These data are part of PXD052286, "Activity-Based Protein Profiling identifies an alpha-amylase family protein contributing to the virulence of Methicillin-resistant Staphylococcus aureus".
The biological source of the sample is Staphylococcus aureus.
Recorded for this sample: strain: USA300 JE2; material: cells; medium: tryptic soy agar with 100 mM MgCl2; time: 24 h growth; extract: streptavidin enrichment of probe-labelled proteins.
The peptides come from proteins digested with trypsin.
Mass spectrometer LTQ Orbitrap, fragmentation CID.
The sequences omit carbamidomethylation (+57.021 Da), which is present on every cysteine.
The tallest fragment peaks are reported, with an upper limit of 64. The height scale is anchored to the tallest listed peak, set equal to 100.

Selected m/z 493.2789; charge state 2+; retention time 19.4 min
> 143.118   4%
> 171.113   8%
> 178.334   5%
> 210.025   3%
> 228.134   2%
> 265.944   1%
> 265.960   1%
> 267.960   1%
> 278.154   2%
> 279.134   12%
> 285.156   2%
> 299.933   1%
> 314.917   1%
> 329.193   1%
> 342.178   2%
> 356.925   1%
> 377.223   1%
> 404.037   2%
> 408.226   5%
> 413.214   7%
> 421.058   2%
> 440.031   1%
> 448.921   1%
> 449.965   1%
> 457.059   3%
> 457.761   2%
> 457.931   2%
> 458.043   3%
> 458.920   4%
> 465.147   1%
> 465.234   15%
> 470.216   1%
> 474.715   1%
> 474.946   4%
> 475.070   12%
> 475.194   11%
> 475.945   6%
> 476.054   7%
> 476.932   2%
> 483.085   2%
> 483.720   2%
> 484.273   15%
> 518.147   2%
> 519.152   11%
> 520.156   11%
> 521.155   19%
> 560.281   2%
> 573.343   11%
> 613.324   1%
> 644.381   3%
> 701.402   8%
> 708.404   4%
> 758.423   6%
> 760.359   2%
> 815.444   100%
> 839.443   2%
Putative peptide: AVGGGAPVVMK
Reliability: almost certain, 99%
Also possible: n/a
Modifications: none
Precursor error: +0.6 ppm
Bonds covered: 9 of 10
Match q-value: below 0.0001
Protein: Glutamate-1-semialdehyde 2,1-aminomutase 2 (hemL2, Q99T15)
Protein positions: 30-40
Taxon: Staphylococcus aureus
Stretches of unproven order: P7-V8
Annotation: 143.12: a2, 171.11: b2, 228.13: b3, 278.15: y2, 285.16: b4, 342.18: b5, 377.22: y3, 408.23: y9^2, 413.21: b6, 457.76: y10^2, 484.27: precursor-18^2, 573.34: y5, 644.38: y6, 701.40: y7, 708.40: b9, 758.42: y8, 815.44: y9, 839.44: b10